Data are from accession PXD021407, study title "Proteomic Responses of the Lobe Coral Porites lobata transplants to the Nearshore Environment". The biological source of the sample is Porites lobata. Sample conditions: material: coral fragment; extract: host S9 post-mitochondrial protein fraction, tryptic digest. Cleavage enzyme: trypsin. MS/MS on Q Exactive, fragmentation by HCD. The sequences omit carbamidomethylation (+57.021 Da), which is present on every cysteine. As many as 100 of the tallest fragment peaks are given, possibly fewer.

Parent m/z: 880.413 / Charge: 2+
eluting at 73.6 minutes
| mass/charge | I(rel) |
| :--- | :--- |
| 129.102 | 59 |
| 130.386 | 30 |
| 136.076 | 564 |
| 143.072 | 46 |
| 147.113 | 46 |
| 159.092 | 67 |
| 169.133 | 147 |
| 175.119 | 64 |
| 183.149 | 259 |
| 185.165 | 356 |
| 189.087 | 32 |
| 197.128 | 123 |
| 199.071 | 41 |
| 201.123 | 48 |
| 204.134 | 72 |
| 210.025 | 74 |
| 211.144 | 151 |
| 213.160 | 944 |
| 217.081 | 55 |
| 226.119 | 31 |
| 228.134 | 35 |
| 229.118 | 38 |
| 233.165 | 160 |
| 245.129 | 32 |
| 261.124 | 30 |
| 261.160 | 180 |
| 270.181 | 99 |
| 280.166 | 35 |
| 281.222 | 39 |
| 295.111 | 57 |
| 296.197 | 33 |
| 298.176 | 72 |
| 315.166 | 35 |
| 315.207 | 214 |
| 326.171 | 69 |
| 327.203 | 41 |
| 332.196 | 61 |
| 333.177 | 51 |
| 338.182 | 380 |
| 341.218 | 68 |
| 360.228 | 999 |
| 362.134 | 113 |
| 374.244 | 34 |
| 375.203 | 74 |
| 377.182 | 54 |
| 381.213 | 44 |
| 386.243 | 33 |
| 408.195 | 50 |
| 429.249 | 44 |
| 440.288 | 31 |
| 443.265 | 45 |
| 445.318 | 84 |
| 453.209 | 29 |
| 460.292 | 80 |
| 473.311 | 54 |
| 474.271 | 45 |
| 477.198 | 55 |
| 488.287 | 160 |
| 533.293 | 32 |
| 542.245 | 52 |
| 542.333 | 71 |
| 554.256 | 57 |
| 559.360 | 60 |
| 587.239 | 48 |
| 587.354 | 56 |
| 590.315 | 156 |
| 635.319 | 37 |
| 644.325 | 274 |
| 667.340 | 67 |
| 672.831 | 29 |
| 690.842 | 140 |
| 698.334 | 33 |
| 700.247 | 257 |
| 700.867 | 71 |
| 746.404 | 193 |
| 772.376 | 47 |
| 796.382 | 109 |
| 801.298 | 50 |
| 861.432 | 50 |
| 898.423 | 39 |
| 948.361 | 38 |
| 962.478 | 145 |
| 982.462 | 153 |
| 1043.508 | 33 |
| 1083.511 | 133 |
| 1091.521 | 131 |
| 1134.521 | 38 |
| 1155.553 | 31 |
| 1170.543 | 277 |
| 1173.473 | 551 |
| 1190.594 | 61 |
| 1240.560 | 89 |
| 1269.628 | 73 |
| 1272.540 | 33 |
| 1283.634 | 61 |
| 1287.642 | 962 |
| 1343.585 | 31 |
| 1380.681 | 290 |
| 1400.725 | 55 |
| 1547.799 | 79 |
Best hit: DTYPLSTWEITDYR
Chance of being right: 99%
Not ruled out: n/a
Mods: none | Chemical formula: C80H114N18O27 | Cleavages seen: 12 of 13 | Neutral mass: 1758.811 Da | Residues whose order the peaks leave open: D1-T2
Fragment matches: 136.076 [immonium Y]; 159.092 [immonium W]; 175.119 [y1]; 189.087 [a2]; 199.071 [b2-H2O]; 217.081 [b2]; 280.166 [internal PLS-H2O]; 298.176 [internal PLS]; 338.182 [y2]; 362.134 [b3-H2O]; 453.209 [y3]; 477.198 [b4]; 554.256 [y4]; 667.340 [y5]; 690.842 [y11++]; 772.376 [y12++]; 796.382 [y6]; 982.462 [y7]; 1083.511 [y8]; 1170.543 [y9]; 1283.634 [y10]; 1380.681 [y11]